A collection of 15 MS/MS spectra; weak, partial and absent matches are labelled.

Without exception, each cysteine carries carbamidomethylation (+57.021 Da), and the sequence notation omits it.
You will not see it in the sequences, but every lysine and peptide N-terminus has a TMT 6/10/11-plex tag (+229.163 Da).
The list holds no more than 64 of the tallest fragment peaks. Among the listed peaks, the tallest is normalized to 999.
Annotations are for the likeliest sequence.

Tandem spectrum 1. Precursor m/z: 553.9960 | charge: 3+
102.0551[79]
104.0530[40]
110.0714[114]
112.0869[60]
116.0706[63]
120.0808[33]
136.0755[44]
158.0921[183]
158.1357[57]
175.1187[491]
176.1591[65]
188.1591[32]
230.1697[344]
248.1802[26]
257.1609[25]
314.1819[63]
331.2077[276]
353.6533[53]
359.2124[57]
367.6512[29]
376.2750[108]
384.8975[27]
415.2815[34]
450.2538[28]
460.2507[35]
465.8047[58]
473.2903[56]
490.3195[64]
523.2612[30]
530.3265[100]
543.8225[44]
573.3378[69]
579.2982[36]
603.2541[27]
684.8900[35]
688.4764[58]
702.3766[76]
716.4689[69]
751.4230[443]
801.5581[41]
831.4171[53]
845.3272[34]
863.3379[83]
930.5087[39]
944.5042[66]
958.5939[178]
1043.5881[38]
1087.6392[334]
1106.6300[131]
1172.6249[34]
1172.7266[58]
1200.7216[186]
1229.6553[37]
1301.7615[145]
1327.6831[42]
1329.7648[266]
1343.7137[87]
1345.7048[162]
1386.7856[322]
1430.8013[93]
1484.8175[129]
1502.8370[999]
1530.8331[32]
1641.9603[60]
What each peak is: 175.1187 -> y1 +R, 944.5042 -> y7, 1301.7615 -> y8 +K, 359.2124 -> b1 +E, 716.4689 -> b2 +K, 958.5939 -> b4 +EL, 1087.6392 -> b5 +E, 1200.7216 -> b6 +I, 1329.7648 -> b7 +E, 158.0921 -> y1-NH3, 688.4764 -> a2, 1172.7266 -> a6, 102.0551 -> imm E, 112.0869 -> imm R-NH3, 230.1697 -> intact tag
Suggested sequence: EKELEIERR (likely)

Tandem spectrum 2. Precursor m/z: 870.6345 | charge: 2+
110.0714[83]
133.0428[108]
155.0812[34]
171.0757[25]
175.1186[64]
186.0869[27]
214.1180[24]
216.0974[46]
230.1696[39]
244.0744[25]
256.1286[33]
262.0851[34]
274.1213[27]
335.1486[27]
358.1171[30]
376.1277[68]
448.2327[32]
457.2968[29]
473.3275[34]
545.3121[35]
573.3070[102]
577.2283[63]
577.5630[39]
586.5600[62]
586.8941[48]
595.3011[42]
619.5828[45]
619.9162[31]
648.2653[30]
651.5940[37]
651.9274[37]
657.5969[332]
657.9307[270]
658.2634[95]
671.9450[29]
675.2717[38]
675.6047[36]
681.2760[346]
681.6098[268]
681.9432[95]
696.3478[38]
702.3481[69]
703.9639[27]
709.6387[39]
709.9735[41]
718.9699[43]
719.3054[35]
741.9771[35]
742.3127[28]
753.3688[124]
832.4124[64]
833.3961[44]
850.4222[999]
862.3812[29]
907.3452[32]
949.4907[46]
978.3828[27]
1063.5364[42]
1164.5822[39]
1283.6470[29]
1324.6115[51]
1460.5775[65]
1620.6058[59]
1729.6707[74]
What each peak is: no assignments
Suggested sequence: no peptide assigned

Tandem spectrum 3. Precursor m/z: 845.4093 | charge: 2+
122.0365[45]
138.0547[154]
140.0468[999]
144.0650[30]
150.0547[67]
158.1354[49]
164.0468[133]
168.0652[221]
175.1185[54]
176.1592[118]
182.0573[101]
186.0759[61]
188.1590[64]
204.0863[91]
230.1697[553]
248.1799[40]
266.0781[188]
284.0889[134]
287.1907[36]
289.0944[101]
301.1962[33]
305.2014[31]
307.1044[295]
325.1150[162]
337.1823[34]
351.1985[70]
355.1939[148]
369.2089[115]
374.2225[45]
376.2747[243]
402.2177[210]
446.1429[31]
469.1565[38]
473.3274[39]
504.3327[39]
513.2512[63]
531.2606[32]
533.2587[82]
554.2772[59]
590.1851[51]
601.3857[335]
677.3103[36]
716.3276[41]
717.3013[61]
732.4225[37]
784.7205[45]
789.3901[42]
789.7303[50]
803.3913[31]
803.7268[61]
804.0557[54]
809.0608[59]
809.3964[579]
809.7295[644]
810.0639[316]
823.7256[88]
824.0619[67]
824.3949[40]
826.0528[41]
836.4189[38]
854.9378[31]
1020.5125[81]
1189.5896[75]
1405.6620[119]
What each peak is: no assignments
Suggested sequence: no peptide assigned

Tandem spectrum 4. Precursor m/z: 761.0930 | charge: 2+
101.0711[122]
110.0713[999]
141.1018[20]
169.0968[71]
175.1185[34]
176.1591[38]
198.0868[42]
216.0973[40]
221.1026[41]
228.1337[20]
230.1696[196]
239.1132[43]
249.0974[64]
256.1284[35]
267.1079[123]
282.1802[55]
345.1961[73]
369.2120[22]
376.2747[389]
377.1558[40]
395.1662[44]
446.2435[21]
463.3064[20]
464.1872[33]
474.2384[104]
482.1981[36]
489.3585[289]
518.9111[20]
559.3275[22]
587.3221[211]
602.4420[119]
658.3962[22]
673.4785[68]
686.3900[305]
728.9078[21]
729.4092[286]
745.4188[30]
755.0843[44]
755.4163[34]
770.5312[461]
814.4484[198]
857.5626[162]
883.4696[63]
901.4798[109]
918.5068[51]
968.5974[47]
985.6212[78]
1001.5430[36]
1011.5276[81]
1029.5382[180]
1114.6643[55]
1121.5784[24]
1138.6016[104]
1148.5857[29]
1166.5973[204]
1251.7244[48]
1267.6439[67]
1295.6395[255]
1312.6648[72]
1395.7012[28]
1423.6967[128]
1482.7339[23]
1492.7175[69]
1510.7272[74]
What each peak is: no assignments
Suggested sequence: none found

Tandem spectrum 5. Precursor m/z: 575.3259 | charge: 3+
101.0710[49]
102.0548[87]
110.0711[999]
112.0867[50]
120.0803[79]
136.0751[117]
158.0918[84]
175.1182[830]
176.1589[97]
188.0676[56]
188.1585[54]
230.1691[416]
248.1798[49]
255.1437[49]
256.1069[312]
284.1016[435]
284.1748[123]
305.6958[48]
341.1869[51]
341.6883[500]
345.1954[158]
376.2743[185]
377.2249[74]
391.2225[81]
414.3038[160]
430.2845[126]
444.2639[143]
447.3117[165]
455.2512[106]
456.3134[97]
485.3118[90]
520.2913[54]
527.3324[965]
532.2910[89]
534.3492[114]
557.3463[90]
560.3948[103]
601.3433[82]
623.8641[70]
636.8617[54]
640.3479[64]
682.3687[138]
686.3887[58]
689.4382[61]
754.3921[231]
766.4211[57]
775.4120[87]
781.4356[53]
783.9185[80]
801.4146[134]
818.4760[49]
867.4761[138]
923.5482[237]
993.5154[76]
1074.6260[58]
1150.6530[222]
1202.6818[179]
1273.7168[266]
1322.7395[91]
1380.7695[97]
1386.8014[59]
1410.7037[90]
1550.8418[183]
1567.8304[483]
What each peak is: no assignments
Suggested sequence: not identified

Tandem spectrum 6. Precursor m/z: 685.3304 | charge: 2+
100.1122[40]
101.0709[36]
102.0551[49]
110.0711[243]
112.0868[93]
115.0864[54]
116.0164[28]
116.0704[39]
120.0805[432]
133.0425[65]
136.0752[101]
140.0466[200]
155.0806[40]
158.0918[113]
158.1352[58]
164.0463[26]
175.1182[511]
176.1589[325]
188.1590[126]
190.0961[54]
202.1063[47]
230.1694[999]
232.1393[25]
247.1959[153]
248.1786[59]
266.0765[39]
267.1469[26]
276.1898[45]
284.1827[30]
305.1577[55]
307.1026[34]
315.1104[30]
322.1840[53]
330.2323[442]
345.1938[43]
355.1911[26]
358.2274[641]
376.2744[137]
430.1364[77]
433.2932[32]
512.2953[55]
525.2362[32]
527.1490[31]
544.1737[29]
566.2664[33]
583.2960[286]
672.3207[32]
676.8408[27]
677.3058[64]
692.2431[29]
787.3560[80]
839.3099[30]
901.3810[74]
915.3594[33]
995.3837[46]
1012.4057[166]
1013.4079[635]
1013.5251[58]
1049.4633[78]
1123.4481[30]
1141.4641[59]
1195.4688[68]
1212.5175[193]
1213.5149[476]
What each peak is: 175.1182 -> y1 +R, 322.1840 -> y2 +F, 583.2960 -> y4 +NF, 358.2274 -> b1 +Q, 512.2953 -> b3 +PG, 787.3560 -> b5 +CD, 158.0918 -> y1-NH3, 305.1577 -> y2-NH3, 566.2664 -> y4-NH3, 330.2323 -> a1, 315.1104 -> int. PGC, 430.1364 -> int. PGCD, 101.0709 -> imm Q, 112.0868 -> imm R-NH3, 120.0805 -> imm F, 133.0425 -> imm C(cam), 230.1694 -> intact tag
Suggested sequence: QPGCDNFFR (very likely)
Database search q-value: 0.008
Stretches of unproven order: P2-G3, C4-D5, N6-F7

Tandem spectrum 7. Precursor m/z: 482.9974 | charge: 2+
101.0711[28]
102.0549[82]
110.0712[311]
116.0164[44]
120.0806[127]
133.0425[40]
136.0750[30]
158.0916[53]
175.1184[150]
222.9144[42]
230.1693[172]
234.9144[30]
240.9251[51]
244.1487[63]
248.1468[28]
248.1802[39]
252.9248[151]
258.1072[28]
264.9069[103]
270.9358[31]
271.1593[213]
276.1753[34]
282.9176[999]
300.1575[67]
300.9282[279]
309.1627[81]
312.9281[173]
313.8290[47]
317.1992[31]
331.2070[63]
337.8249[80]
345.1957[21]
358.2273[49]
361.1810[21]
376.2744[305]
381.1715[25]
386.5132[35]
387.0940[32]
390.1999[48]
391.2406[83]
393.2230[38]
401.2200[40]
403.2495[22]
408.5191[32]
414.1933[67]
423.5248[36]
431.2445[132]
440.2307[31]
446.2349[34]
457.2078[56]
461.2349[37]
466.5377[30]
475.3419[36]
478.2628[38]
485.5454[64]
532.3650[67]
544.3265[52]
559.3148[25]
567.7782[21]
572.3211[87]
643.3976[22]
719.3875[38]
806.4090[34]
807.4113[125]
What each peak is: no assignments
Suggested sequence: not identified

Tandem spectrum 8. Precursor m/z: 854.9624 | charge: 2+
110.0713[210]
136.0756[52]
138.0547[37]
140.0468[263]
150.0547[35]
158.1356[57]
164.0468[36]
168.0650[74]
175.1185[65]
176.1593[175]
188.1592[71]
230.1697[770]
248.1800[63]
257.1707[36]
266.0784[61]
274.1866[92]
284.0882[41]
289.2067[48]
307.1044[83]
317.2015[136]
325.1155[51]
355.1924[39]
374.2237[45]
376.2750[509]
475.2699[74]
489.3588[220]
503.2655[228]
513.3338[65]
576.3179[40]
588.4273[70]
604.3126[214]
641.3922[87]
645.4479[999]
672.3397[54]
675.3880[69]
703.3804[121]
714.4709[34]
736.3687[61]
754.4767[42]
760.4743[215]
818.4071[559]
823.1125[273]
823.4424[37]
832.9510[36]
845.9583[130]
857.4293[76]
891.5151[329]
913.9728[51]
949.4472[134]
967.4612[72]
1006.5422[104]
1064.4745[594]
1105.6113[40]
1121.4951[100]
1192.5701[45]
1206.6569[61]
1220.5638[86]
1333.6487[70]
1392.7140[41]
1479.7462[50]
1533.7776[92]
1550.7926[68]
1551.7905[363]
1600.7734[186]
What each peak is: no assignments
Suggested sequence: no reliable match

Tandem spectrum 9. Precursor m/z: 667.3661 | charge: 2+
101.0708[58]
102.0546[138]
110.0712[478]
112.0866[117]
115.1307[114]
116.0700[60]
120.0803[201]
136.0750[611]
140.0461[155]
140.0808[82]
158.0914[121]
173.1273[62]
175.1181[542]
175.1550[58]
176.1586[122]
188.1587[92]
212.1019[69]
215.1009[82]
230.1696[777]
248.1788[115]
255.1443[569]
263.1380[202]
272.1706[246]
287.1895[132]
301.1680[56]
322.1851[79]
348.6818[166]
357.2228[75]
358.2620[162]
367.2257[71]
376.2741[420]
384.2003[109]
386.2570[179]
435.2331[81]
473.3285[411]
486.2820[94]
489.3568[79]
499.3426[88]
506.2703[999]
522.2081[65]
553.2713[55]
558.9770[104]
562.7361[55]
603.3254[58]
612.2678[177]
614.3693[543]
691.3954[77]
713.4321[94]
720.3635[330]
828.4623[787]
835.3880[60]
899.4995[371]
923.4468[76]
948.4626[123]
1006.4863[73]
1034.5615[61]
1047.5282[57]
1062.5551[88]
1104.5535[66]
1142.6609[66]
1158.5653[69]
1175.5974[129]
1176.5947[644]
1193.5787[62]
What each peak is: no assignments
Suggested sequence: not identified

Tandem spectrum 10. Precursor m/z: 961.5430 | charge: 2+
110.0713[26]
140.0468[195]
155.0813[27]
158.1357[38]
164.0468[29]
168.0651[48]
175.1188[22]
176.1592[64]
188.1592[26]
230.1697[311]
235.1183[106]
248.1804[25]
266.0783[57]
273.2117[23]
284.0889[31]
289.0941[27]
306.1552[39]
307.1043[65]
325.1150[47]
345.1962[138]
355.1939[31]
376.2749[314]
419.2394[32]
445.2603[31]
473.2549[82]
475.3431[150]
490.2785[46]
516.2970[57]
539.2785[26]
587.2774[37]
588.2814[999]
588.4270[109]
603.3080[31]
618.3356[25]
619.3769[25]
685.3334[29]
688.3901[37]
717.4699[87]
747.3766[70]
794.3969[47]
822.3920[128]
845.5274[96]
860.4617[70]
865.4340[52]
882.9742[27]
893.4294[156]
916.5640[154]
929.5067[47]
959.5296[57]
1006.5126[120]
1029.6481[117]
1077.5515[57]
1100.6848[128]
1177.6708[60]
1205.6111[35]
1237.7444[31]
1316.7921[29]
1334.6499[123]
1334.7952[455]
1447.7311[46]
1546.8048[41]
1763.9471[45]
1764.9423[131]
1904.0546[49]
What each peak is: no assignments
Suggested sequence: unknown

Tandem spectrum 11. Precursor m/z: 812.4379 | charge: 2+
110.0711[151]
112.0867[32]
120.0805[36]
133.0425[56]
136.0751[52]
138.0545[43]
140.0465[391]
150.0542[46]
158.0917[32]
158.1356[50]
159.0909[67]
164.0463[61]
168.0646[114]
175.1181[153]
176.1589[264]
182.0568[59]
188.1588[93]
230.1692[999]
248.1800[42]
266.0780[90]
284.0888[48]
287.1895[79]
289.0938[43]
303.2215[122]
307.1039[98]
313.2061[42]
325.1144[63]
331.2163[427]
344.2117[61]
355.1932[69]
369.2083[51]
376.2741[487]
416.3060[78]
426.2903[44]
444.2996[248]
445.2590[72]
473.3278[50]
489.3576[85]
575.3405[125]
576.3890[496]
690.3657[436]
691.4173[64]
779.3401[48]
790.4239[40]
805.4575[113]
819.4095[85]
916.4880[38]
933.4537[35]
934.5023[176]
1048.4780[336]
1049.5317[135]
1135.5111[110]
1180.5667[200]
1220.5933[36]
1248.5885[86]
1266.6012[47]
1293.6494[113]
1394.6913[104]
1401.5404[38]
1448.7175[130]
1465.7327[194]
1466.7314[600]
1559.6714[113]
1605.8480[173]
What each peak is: no assignments
Suggested sequence: not identified

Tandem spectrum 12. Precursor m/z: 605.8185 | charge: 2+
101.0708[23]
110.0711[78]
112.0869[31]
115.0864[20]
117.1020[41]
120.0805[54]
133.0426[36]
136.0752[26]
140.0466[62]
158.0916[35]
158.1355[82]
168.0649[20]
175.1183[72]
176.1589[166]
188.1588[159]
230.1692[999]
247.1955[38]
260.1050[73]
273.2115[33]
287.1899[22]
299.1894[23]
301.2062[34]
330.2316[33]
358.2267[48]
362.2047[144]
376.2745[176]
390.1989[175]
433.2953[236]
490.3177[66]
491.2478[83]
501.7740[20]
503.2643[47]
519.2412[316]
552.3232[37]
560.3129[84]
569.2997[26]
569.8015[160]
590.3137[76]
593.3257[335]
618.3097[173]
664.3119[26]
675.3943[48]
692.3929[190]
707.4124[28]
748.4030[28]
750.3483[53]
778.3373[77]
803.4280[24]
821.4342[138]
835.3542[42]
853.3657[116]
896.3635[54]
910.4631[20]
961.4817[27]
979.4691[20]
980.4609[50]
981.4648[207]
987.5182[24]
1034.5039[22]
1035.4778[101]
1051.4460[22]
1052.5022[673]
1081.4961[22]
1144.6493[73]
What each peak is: no assignments
Suggested sequence: no reliable match

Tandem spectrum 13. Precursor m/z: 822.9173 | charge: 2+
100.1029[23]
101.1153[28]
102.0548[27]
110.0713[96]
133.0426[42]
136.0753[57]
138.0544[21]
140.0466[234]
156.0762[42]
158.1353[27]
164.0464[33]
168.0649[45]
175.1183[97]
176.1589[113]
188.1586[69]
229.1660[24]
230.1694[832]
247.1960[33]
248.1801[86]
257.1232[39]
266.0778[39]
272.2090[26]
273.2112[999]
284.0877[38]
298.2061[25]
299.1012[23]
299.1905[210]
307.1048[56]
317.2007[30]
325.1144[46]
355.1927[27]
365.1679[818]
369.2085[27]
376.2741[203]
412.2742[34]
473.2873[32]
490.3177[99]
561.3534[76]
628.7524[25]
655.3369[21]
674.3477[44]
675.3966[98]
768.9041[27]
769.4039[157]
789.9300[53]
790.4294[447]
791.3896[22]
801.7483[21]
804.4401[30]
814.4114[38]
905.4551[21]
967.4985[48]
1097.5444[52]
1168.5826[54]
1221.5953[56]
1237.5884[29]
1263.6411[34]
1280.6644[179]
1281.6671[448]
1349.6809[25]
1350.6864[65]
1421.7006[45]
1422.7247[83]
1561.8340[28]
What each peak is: no assignments
Suggested sequence: no peptide assigned

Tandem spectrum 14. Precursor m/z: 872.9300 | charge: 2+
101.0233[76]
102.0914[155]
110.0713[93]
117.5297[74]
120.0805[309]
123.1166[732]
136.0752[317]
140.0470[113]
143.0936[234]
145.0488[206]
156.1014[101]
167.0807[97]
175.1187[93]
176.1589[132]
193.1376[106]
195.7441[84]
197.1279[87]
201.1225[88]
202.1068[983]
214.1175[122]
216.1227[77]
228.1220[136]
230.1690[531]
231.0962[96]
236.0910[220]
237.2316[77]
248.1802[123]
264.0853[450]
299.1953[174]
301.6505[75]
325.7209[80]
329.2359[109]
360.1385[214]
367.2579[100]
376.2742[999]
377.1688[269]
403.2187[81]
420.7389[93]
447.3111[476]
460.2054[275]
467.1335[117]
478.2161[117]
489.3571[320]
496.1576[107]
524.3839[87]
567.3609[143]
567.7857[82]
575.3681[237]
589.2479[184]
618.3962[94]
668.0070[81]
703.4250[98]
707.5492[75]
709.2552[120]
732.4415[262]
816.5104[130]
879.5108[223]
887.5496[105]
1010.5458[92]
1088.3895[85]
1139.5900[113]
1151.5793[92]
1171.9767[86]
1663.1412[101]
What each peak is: no assignments
Suggested sequence: none found

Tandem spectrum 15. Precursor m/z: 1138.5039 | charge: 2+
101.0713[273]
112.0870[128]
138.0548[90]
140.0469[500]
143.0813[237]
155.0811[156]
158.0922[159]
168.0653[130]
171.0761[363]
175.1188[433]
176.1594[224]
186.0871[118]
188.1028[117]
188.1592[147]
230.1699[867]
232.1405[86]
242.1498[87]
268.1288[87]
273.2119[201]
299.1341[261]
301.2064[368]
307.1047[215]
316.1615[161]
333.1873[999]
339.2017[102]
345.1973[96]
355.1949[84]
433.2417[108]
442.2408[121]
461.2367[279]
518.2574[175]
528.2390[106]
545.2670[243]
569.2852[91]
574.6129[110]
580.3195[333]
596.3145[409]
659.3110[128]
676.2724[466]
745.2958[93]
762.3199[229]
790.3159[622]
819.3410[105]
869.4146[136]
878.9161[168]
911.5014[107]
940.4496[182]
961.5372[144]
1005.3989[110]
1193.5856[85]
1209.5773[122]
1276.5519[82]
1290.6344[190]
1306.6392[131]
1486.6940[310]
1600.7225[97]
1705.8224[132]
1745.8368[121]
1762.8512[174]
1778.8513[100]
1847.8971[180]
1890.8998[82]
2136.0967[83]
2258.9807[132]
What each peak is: no assignments
Suggested sequence: no reliable match

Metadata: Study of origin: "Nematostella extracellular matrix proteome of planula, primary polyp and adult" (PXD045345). Taxon: Nematostella vectensis. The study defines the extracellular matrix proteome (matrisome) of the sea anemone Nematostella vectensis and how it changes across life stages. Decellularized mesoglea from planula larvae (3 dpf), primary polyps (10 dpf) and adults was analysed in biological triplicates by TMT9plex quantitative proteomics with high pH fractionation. Digestion protease: trypsin. Instrument used: Q Exactive.